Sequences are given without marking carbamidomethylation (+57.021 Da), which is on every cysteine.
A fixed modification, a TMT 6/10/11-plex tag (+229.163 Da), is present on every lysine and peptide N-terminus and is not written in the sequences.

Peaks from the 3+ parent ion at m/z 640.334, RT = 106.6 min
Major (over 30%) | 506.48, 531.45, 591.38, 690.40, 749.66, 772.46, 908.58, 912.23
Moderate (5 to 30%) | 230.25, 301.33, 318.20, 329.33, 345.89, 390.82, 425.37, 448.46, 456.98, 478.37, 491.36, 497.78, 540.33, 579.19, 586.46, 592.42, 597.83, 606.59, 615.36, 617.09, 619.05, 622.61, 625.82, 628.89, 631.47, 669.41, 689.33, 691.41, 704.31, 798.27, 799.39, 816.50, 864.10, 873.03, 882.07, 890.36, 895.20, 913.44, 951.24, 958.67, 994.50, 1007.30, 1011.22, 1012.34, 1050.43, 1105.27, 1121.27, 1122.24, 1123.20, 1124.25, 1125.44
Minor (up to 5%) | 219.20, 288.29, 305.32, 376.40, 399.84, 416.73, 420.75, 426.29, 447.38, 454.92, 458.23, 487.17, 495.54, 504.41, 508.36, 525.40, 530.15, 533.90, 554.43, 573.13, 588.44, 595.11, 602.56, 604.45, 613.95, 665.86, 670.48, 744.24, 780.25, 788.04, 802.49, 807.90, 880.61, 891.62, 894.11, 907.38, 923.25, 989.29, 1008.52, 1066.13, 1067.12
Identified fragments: 288.29 [y2+], 425.37 [y3+], 456.98 [y7++], 478.37 [b2+], 506.48 [y8++], 540.33 [y4+], 591.38 [b3+], 592.42 [b3+ isotope], 625.82 [b8++], 669.41 [y5+], 670.48 [y5+ isotope], 690.40 [b4+ or b9++], 798.27 [y6+], 799.39 [y6+ isotope], 816.50 [b11++], 873.03 [b12++], 890.36 [b5-H2O+], 908.58 [b5+], 912.23 [y7+], 1011.22 [y8+], 1012.34 [y8+ isotope]
ID: TFLVW(+31.99)VNEEDHLR
Reliability: fairly high
Chemical formula: C84[13C]4H132N21[15N]O26
Backbone bonds with an ion: 10 of 12
Protein: Creatine kinase B-type (CKB, P12277)
Organism: Homo sapiens
Observed mass: 1917.980 Da
Order taken from the database: T1-F2, V4-W5

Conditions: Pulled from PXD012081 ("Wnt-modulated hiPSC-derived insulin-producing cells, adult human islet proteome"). Sample origin: Homo sapiens. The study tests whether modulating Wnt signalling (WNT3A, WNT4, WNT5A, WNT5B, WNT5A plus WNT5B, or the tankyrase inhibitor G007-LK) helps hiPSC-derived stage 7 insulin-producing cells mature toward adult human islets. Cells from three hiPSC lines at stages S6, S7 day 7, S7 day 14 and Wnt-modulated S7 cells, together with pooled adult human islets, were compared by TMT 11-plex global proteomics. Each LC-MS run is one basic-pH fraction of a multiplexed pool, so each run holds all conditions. Experimental condition: run type: fraction series; material: hiPSC-derived pancreatic endocrine cells and adult pancreatic islets (mixed in TMT pool); extract: basic pH reversed-phase peptide fraction. enzyme=trypsin. The measurements used Orbitrap Fusion as the mass spectrometer and CID for fragmentation. MS2 resolution: low (0.5 m/z tolerance).